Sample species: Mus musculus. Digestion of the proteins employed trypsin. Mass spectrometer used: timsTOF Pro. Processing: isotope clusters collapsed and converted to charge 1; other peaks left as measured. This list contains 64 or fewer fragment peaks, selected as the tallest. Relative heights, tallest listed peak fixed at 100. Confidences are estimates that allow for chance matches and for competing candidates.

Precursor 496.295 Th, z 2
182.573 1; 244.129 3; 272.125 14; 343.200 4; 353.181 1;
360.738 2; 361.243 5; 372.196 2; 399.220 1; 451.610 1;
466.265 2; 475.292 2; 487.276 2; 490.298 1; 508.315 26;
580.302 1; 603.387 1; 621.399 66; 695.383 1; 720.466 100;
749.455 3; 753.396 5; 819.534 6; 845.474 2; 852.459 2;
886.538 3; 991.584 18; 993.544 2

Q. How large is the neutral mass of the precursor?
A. (m/z − 1.00728) × 2 = 990.575 Da.

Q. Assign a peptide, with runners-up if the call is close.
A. DGVVLFK(hib)K, probability 0.90

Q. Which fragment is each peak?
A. 720.466 -> y5, 621.399 -> y4, 508.315 -> y3, 991.584 -> precursor, 272.125 -> b3, 819.534 -> y6, 361.243 -> y2, 244.129 -> a3, 475.292 -> internal-LFK(hib), 360.738 -> y5^2, 845.474 -> b7, 466.265 -> b5-H2O, 353.181 -> b4-H2O, 603.387 -> y4-H2O